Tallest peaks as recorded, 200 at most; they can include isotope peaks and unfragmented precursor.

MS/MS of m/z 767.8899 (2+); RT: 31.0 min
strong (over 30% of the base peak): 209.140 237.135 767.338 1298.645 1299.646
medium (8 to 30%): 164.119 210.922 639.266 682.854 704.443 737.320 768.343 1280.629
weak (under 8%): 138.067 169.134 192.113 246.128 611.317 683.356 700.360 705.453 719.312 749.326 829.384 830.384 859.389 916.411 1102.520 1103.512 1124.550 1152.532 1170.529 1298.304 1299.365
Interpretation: HVPVSVSEEMVGHK 90%
PTMs: none
Formula: C66H107N19O21S
Calculated mass: 1533.7610 Da
Mass error: +2.8 ppm
Share of listed intensity explained: 64%
Cleavages seen: 4 of 13
Protein: Small ribosomal subunit protein uS19 (rpsS, Q57CR2)
Species: Brucella abortus
Neutral mass: 1533.765 Da
Annotated peaks: 209.140: a2, 237.135: b2, 829.384: y7, 830.384: y7 M+1, 916.411: y8, 1102.520: y10, 1280.629: y12-H2O, 1298.645: y12, 1299.646: y12 M+1

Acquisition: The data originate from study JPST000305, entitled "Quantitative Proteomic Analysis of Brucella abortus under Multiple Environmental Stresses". The sample originates from Brucella abortus. Sample conditions: strain: 104-M; material: cells. Proteins were proteolysed with trypsin. Mass spectrometer: Q Exactive.